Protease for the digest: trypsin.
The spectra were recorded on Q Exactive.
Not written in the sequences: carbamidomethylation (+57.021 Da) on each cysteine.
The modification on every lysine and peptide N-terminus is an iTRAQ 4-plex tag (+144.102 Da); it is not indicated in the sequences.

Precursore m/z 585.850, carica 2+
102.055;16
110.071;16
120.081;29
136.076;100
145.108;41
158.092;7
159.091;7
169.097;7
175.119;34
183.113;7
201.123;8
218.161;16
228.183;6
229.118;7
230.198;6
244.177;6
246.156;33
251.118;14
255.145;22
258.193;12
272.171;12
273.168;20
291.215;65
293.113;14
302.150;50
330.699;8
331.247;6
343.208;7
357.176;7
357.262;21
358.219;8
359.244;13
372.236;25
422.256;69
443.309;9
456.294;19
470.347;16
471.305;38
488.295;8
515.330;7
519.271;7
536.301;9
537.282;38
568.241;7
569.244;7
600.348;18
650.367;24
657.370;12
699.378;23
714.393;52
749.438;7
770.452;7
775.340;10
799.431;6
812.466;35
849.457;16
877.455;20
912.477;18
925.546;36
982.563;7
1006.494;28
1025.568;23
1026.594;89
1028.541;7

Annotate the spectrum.
mz,ion
175.119,y1
272.171,y2
343.208,y3
456.294,y4
699.378,y6
812.466,y7
925.546,y8
246.156,b1
359.244,b2
158.092,y1-NH3
255.145,y2-NH3
218.161,a1
331.247,a2
102.055,immonium E
145.108,intact tag

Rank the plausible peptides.
TILNELAPR
ID confidence: 99%

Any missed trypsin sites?
The peptide contains none.